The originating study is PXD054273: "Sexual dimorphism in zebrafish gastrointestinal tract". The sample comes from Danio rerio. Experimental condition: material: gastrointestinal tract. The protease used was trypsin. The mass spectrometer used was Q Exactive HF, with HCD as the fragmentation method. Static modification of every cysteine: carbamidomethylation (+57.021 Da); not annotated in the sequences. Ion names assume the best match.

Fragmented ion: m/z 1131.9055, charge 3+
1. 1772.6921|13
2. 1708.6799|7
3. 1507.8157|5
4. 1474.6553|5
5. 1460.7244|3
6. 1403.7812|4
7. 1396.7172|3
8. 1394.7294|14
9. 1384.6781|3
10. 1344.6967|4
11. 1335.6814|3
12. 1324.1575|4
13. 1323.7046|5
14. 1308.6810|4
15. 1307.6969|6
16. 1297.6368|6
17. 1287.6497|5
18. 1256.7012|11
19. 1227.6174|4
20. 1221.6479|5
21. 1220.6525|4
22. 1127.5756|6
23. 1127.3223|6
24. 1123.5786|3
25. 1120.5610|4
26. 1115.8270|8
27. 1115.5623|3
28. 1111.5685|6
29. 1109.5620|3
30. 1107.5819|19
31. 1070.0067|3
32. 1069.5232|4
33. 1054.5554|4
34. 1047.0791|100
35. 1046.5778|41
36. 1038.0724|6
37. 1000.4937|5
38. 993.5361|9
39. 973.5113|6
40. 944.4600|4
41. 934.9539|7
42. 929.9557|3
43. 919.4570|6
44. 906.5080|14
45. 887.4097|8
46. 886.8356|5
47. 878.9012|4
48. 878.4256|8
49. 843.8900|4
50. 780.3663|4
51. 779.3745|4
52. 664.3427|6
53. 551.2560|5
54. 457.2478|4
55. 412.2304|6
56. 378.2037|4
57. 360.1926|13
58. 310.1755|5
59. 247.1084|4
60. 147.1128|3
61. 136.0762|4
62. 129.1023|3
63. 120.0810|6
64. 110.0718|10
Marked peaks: y8 906.51; y9 +S 993.54; y10 +N 1107.58; y12 +SI 1307.70; y13 +S 1394.73; y14 +I 1507.82; b14(2+) 779.37; b15(2+) +E 843.89; b16(2+) +S 887.41; b18(2+) +LI 1000.49; b3-18 310.18; b4-18 457.25; b17-18(2+) 934.95; imm H 110.07; imm F 120.08; imm Y 136.08
Rank 1: [Formyl]-VLSFSSVSDVHSHFESLISSINSPSASYILR, probability 0.25 or VLS[Formyl]FSSVSDVHSHFESLISSINSPSASYILR, probability 0.10
The site of the modification is ambiguous.
Observed mass: 3392.695 Da